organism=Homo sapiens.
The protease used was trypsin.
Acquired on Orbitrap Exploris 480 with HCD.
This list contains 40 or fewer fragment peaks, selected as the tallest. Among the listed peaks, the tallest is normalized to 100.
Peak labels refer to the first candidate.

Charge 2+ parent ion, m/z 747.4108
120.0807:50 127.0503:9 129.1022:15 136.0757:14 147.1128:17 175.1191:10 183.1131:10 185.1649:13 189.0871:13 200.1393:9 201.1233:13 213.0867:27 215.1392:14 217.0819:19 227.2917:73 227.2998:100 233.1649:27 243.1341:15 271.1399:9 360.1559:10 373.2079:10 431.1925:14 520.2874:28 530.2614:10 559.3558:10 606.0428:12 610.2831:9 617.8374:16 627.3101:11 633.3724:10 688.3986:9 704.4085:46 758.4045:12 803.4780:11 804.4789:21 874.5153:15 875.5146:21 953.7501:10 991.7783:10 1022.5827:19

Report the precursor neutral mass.
In daltons, 1492.807, from (m/z − 1.00728) × 2.

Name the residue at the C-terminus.
That is arginine (R).

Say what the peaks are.
175.1191 [y1 +R], 520.2874 [y4 +PTF], 633.3724 [y5 +I], 704.4085 [y6 +A], 803.4780 [y7 +V], 874.5153 [y8 +A], 233.1649 [a2], 360.1559 [internal PDF], 431.1925 [internal PDFA], 530.2614 [internal PDFAV], 120.0807 [imm F]

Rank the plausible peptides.
FIPDFAVAIPTFR
Posterior probability: 0.99

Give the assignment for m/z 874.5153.
m/z 874.5153 corresponds to y8, i.e. the last 8 residues (AVAIPTFR), charge 1+.

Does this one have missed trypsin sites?
None.

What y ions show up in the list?
y1, y4, y5, y6, y7 and y8.

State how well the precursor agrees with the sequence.
The m/z should be 747.4112 in theory, so the error is -0.5 ppm.